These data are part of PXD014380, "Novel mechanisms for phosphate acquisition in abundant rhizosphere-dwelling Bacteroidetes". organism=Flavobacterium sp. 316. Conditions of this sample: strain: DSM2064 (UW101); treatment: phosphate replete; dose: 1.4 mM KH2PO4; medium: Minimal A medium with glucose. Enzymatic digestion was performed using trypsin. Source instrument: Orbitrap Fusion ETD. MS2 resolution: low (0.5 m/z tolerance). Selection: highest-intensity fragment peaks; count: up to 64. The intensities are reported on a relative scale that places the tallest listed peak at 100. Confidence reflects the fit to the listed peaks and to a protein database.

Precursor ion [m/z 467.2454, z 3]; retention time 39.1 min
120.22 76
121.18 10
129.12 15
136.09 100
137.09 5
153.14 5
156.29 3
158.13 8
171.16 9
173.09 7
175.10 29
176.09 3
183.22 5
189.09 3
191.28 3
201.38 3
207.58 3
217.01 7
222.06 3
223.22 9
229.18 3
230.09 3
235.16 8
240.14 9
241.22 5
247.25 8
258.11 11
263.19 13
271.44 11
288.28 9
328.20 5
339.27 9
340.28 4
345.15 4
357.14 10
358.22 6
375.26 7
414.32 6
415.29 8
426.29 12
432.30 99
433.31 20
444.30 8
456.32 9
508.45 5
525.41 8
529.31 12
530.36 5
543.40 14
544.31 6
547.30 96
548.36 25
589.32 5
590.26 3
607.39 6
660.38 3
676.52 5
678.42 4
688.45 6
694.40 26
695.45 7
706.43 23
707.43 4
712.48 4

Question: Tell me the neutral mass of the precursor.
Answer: Result 1398.714 Da; calc: (m/z − 1.00728) × 3.

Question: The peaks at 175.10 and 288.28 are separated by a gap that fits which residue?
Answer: Delta = 113.18; match: leucine or isoleucine (L/I) (residue mass 113.08).

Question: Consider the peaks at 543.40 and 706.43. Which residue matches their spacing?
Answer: The match is tyrosine (Y): gap 163.03, residue mass 163.06.

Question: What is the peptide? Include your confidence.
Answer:
- KEVVSYFDGSLR, probability 99%

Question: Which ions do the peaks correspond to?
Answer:
immonium F	120.22
immonium Y	136.09
y1-NH3	158.13
y1	175.10
b2-H2O	240.14
b2	258.11
y2	288.28
b3-H2O	339.27
y3	375.26
y4-H2O	414.32
y4-NH3	415.29
y4	432.30
y4 isotope	433.31
b4	456.32
b5-H2O	525.41
y5-H2O	529.31
b5	543.40
b5 isotope	544.31
y5	547.30
y5 isotope	548.36
b6-H2O	688.45
y6	694.40
y6 isotope	695.45
b6	706.43
b6 isotope	707.43